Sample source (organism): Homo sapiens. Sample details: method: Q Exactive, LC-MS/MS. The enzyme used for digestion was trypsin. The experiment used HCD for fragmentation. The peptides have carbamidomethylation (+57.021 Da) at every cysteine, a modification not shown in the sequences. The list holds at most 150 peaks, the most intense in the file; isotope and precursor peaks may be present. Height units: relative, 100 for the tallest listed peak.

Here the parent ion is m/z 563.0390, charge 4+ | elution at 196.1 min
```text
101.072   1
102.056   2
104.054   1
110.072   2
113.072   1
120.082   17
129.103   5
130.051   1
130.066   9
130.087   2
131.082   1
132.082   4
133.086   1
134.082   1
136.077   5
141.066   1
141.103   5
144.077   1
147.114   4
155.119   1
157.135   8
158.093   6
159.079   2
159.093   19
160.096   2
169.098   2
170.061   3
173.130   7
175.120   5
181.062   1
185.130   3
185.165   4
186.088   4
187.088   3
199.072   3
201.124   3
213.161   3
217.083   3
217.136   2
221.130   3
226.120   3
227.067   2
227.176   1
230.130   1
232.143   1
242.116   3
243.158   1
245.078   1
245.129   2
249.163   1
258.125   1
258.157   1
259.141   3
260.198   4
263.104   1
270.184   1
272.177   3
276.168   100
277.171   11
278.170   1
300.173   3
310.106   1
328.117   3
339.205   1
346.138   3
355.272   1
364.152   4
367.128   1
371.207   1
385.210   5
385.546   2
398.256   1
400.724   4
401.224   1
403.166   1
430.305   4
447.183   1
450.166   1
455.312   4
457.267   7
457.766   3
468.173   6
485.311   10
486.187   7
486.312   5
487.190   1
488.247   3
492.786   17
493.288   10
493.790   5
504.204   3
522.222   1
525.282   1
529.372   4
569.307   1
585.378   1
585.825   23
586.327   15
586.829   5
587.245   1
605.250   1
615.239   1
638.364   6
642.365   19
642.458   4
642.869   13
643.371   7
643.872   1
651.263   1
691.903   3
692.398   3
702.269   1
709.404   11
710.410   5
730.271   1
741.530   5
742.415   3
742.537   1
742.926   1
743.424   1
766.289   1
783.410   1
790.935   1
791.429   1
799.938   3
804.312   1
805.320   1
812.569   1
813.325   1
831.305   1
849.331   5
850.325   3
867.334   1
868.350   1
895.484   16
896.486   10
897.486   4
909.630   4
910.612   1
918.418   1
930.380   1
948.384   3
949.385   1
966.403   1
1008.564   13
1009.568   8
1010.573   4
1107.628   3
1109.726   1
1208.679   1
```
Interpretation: EDTGTFDTVLWAIGRVPDTR (secure, 99%)
PTMs: none
Formula: C99H153N27O33
Monoisotopic mass: 2248.1124 Da
Mass error: +6.4 ppm
Explained intensity: 60%
From protein: Thioredoxin reductase 2, mitochondrial (TXNRD2, Q9NNW7)
Protein positions: 304-323
Organism: Homo sapiens
Explained peaks: 102.056 = a1, 120.082 = imm F, 157.135 = int. AI-CO, 158.093 = y1-NH3, 159.093 = imm W, 160.096 = imm W M+1, 173.130 = int. TV-CO, 175.120 = y1, 185.130 = int. AI, 185.165 = int. VL-CO, 201.124 = int. TV, 213.161 = int. VL, 217.083 = a2, 227.067 = b2-H2O, 230.130 = int. WA-CO, 245.078 = b2, 258.125 = int. WA, 258.157 = y2-H2O, 259.141 = y2-NH3, 263.104 = int. FD, 272.177 = int. LW-CO, 276.168 = y2, 277.171 = y2 M+1, 300.173 = int. LW, 328.117 = b3-H2O, 364.152 = int. TFD, 371.207 = int. LWA, 400.724 = y7(2+), 401.224 = y7(2+) M+1, 457.267 = y8(2+), 457.766 = y8(2+) M+1, 486.187 = b5-H2O, 487.190 = b5-H2O M+1, 488.247 = y4, 492.786 = y9(2+), 493.288 = y9(2+) M+1, 493.790 = y9(2+) M+2, 504.204 = b5, 569.307 = y5-H2O, 585.825 = y10(2+), 586.327 = y10(2+) M+1, 586.829 = y10(2+) M+2, 642.365 = y11(2+), 642.869 = y11(2+) M+1, 643.371 = y11(2+) M+2, 643.872 = y11(2+) M+3, 651.263 = b6, 691.903 = y12(2+), 692.398 = y12(2+) M+1, 742.415 = y13(2+), 766.289 = b7, 783.410 = y7-NH3, 790.935 = y14-H2O(2+), 791.429 = y14-NH3(2+), 799.938 = y14(2+), 849.331 = b8-H2O, 867.334 = b8, 948.384 = b9-H2O, 949.385 = b9-H2O M+1, 966.403 = b9